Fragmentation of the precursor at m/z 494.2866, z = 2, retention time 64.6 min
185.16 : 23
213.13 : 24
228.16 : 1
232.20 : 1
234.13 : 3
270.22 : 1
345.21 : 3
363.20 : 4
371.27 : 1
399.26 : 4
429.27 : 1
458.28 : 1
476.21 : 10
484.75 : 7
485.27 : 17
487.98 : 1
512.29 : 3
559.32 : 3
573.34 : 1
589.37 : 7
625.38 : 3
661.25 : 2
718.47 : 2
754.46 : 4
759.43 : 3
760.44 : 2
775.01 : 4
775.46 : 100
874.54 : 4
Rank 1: LVGELLESK
Est. probability: 99%
Lower-ranked matches: none
Modified residues: none
Chemical formula: C44H78N10O15
Calculated monoisotopic mass: 986.5648 Da
Backbone bonds with an ion: 7 of 8
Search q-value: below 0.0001
Source protein: Lysine--tRNA ligase (AB1Y20_018299, A0AB34JPL7)
Position in protein: 531-539
Organism: Prymnesium parvum
Residues the ladder does not order: S8-K9
Marked peaks:
  234.13 y2
  363.20 y3
  476.21 y4
  589.37 y5
  718.47 y6
  775.46 y7
  874.54 y8
  213.13 b2
  270.22 b3
  399.26 b4
  512.29 b5
  625.38 b6
  754.46 b7
  345.21 y3-18
  458.28 y4-18
  185.16 a2
  485.27 prec-18^2+

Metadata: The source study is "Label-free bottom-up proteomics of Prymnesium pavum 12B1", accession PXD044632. Species sampled: Prymnesium parvum. Sample conditions: strain: 12B1; material: lyophilized cell pellet; extract: tryptic peptides (urea/SDS lysate). Enzyme used for proteolysis: trypsin. Which instrument and fragmentation? Orbitrap Fusion and CID. Fragment masses are of low resolution, good to about 0.5 m/z.